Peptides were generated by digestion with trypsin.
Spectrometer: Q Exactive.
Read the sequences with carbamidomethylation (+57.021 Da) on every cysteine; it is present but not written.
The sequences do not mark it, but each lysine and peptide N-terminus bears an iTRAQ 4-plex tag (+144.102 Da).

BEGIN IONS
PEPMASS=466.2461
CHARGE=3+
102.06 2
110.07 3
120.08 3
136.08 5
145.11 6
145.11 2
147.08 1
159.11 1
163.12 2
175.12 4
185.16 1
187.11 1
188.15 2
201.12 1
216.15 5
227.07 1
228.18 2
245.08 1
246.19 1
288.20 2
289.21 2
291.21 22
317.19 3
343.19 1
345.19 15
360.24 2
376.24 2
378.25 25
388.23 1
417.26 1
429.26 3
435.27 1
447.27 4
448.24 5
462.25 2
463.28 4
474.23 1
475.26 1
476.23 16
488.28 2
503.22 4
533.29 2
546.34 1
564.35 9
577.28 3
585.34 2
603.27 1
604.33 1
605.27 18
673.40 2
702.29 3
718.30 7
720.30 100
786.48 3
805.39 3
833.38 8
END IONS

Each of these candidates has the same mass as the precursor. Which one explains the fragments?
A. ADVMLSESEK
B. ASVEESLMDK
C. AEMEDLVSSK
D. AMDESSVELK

Choice C, AEMEDLVSSK. b and y ions matched to peaks: 2 for A, 2 for B, 9 for C and 2 for D.

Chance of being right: 99%
Explained peaks:
  720.30 b5
  378.25 y2
  291.21 y1
  605.27 b4
  476.23 b3
  345.19 b2
  564.35 y4
  833.38 b6
  145.11 tag ion
  448.24 a3
  216.15 b1
  447.27 y3-H2O
  702.29 b5-H2O
  805.39 a6
  577.28 a4
  317.19 a2
  360.24 y2-H2O
  188.15 a1
  102.06 immonium E
  546.34 y4-H2O
  245.08 internal ED
  227.07 internal ED-H2O
  159.11 internal VS-CO
  187.11 internal VS